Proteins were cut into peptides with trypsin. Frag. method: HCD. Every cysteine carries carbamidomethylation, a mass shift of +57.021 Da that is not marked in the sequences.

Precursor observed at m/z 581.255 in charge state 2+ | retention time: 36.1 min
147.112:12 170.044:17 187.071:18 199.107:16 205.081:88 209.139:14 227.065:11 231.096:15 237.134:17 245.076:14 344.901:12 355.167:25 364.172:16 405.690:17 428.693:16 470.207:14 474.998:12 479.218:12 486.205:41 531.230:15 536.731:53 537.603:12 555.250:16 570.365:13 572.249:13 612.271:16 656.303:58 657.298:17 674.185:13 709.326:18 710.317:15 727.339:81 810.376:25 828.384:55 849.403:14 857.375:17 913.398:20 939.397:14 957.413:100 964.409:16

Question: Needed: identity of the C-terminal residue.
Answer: A, that is, alanine.

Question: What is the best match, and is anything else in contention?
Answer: TPGREDATEDA [0.99]

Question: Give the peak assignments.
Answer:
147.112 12 unassigned
170.044 17 unassigned
187.071 18 y_2-H2O
199.107 16 b_2
205.081 88 y_2
209.139 14 unassigned
227.065 11 ED-H2O internal
231.096 15 TE internal
237.134 17 unassigned
245.076 14 ED internal
344.901 12 unassigned
355.167 25 b_7-H2O^2
364.172 16 b_7^2
405.690 17 b_8-H2O^2
428.693 16 unassigned
470.207 14 b_9-H2O^2
474.998 12 unassigned
479.218 12 b_9^2
486.205 41 unassigned
531.230 15 unassigned
536.731 53 b_10^2
537.603 12 unassigned
555.250 16 PGRED internal
570.365 13 unassigned
572.249 13 precursor-H2O^2
612.271 16 unassigned
656.303 58 b_6
657.298 17 unassigned
674.185 13 unassigned
709.326 18 b_7-H2O
710.317 15 b_7-NH3
727.339 81 b_7
810.376 25 b_8-H2O
828.384 55 b_8
849.403 14 unassigned
857.375 17 unassigned
913.398 20 unassigned
939.397 14 unassigned
957.413 100 b_9
964.409 16 unassigned